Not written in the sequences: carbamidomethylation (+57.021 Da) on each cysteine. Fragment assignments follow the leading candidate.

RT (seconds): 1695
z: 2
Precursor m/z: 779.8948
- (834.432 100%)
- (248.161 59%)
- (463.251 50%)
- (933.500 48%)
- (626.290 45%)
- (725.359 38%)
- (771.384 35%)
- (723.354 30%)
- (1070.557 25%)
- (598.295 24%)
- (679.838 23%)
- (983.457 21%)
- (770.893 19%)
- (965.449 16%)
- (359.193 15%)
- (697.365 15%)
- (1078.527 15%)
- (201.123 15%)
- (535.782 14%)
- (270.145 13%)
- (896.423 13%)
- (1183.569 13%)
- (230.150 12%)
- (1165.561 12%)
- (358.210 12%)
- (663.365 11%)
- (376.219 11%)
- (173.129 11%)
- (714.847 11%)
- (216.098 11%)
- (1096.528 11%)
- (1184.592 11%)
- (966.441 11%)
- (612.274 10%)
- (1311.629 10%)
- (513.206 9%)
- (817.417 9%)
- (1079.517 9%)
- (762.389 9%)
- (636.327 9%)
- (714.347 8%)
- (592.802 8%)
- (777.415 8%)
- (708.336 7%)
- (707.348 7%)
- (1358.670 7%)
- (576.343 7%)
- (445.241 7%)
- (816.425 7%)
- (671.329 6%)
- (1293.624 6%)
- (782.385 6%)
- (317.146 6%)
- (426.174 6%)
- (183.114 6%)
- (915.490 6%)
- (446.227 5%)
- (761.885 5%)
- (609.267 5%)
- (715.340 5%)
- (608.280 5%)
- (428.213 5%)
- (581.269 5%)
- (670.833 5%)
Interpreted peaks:
y(2) 248.161
y(3) 376.219
y(4) 463.251
y(6) 663.365
y(7) 777.415
y(8) 834.432
y(9) 933.500
y(10) 1070.557
y(10)++ 535.782
y(11) 1184.592
y(11)++ 592.802
y(12)++ 636.327
y(13) 1358.670
y(13)++ 679.838
y(14)++ 723.354
b(2) 201.123
b(6) 626.290
b(7) 725.359
b(8) 782.385
b(9) 896.423
b(10) 983.457
b(11) 1096.528
b(12) 1183.569
b(13) 1311.629
y(2)-H2O 230.150
y(3)-H2O 358.210
y(3)-NH3 359.193
y(4)-H2O 445.241
y(4)-NH3 446.227
y(8)-H2O 816.425
y(9)-H2O 915.490
y(13)-H2O++ 670.833
y(13)-NH3++ 671.329
y(14)-H2O++ 714.347
y(14)-NH3++ 714.847
b(2)-H2O 183.114
b(3)-H2O 270.145
b(6)-H2O 608.280
b(6)-NH3 609.267
b(7)-H2O 707.348
b(7)-NH3 708.336
b(10)-H2O 965.449
b(11)-H2O 1078.527
b(11)-NH3 1079.517
b(12)-H2O 1165.561
b(13)-H2O 1293.624
a(2) 173.129
a(6) 598.295
a(7) 697.365
p-H2O++ 770.893
p-NH3++ 771.384
SQ internal 216.098
SQT internal 317.146
SSNH internal 426.174
Matches:
1) ISSSNHVGNSISQTK (confidence 99%)
Monoisotopic mass: 1557.7747 Da
Mass error: +0.2 ppm
Matched intensity: 92%
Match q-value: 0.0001
Protein's organism: Bombyx mori
Neutral mass: 1557.775 Da
Residues whose order the peaks leave open: T14-K15

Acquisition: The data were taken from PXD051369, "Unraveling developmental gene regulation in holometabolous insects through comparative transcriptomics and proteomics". The sample was taken from Bombyx mori. Enzyme used for proteolysis: trypsin. Which instrument and fragmentation? Orbitrap Exploris 480 and HCD.